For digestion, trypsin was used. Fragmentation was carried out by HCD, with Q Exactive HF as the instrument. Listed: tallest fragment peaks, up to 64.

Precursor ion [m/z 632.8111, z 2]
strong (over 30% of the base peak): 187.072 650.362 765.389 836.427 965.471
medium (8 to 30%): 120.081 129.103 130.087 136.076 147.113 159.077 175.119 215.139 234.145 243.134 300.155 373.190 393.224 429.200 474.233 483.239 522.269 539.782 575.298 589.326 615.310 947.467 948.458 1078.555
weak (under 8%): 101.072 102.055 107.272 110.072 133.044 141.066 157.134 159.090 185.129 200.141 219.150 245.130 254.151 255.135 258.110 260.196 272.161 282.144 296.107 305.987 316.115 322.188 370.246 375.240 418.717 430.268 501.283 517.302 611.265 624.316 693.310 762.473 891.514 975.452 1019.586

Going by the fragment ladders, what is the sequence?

Precursor at m/z 632.8111 and 2+, hence neutral mass 1263.608 Da.

Series: y; read from: C-terminus; start: water plus a proton (19.018):
y1 175.119: +156.101 = R
y2 322.188: +147.069 = F
y3 393.224: +71.036 = A
y4 522.269: +129.045 = E
y5 650.362: +128.093 = K
y6 765.389: +115.027 = D
y7 836.427: +71.038 = A
y8 965.471: +129.044 = E
y9 1078.555: +113.084 = L/I
From: last y ion; to: whole peptide (MH+); difference: 186.06 = possibly W, or A + D, or E + G

b ladder, starting at 1.007 for a proton, read from the N-terminus:
b? 187.072: +186.065 = possibly W, or A + D, or E + G
b? 300.155: +113.083 = L/I
b? 429.200: +129.045 = E

Result: [186.065]LEADKEAFR, incomplete where a mass is shown. I and L are not distinguished.

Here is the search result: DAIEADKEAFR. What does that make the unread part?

The gap of 186.065 is DA, calculated 186.064.
The whole peptide comes to 1263.610 Da, against 1263.608 measured.

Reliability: confident
Matched peaks:
175.119,y1
322.188,y2
393.224,y3
522.269,y4
650.362,y5
765.389,y6
836.427,y7
418.717,y7^2
965.471,y8
483.239,y8^2
1078.555,y9
539.782,y9^2
575.298,y10^2
187.072,b2
300.155,b3
429.200,b4
947.467,y8-H2O
474.233,y8-H2O^2
282.144,b3-H2O
159.077,a2
272.161,a3
157.134,int. AI-CO
185.129,int. AI
215.139,int. IE-CO
243.134,int. IE
316.115,int. EAD
102.055,imm. E
120.081,imm. F